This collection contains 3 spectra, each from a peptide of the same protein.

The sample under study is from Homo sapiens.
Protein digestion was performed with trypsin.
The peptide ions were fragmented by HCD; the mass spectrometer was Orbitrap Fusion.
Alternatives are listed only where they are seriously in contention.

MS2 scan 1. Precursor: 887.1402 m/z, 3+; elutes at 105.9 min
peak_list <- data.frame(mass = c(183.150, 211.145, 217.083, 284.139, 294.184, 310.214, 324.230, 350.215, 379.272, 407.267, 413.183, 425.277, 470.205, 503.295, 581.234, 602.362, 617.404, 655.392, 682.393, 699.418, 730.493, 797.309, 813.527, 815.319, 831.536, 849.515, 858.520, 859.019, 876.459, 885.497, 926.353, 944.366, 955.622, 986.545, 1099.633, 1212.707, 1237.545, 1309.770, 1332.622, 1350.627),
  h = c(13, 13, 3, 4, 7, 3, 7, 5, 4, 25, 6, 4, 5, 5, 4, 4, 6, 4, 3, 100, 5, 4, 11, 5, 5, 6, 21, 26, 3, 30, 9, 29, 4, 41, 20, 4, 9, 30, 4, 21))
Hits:
- SEEEGPWEPPVLPILTWPVLQSR: 0.99
Fragment annotation: y6+ at 699.42, y8+ at 986.55, y7+ at 885.50, y11+ at 1309.77, b8+ at 944.37, y15++ 13C at 859.02, int. PPVL at 407.27, y15++ at 858.52, b12+ at 1350.63, y9+ at 1099.63, int. LP-CO at 183.15, int. LP at 211.15, b11+ at 1237.55, b8-H2O+ at 926.35, int. PPV at 294.18, int. LPI at 324.23, int. PWE at 413.18, int. PPVLPI at 617.40, y15-H2O++ at 849.52, b7+ at 815.32, y4+ at 503.30, y6++ at 350.22, int. EGPW at 470.21, y11++ at 655.39, y10+ at 1212.71, b7-H2O+ at 797.31, int. PILT at 425.28, b12-H2O+ at 1332.62, y5+ at 602.36, int. PW at 284.14, b2+ at 217.08, y6-NH3+ at 682.39, int. PVL at 310.21

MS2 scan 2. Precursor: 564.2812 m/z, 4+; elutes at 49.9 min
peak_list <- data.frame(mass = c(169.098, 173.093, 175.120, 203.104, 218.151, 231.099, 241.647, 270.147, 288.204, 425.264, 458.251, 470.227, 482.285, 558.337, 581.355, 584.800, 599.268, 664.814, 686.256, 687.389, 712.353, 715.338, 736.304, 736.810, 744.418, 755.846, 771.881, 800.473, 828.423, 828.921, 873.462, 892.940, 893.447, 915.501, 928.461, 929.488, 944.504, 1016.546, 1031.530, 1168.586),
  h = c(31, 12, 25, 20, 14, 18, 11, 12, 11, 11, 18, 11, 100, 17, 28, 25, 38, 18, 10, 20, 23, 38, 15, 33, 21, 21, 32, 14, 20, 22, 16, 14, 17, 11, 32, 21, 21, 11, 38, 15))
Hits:
- PATEAELLTC[Carbamidomethyl]HSAEYVGHLR: 0.99
Fragment annotation: y4+ at 482.29, y12++ at 715.34, b6+ at 599.27, y9+ at 1031.53, y13++ at 771.88, y16++ at 928.46, b2+ at 169.10, y5+ at 581.36, y1+ at 175.12, y10++ at 584.80, b7+ at 712.35, y14++ 13C at 828.92, b14++ at 755.85, y8+ at 944.50, y6+ at 744.42, int. TE-CO at 203.10, y14++ at 828.42, int. TE at 231.10, y11++ at 664.81, y15++ 13C at 893.45, y7+ at 873.46, y10+ at 1168.59, y15++ at 892.94, b3+ at 270.15, int. AT at 173.09, y4++ at 241.65, y2+ at 288.20, b5+ at 470.23, y3+ at 425.26

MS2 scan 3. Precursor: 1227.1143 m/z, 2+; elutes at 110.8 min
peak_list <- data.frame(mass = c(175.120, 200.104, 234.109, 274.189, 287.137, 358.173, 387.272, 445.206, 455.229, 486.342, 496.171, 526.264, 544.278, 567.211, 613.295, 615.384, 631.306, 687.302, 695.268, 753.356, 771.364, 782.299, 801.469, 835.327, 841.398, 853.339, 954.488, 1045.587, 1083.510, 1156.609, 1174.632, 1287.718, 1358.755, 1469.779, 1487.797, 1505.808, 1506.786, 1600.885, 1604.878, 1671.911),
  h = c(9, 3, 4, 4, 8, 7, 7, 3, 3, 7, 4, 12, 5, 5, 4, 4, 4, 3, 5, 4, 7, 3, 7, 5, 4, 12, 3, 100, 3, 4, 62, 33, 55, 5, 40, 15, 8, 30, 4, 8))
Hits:
- SAQASVSC[Trioxidation]ALEALEPFWEVLVR: 0.90
Fragment annotation: y8+ at 1045.59, y9+ at 1174.63, y11+ at 1358.76, y12+ at 1487.80, y10+ at 1287.72, y13+ at 1600.89, b9+ at 853.34, b6-H2O+ at 526.26, y1+ at 175.12, y14+ at 1671.91, b3+ at 287.14, b4+ at 358.17, y4+ at 486.34, y6+ at 801.47, y3+ at 387.27, b6+ at 544.28, b9-H2O+ at 835.33, y12-H2O+ at 1469.78, b7+ at 631.31, y5+ at 615.38, b7-H2O+ at 613.30, y2+ at 274.19, y9-H2O+ at 1156.61, b5+ at 445.21, int. AQ at 200.10, b8+ at 782.30

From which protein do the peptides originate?
Protein deacetylase HDAC6 (HDAC6, Q9UBN7).

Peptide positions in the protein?
SAQASVSCALEALEPFWEVLVR (419-440), SEEEGPWEPPVLPILTWPVLQSR (458-480), PATEAELLTCHSAEYVGHLR (530-549).

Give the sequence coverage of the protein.
Residue count: 65 covered of 1215 total (5%).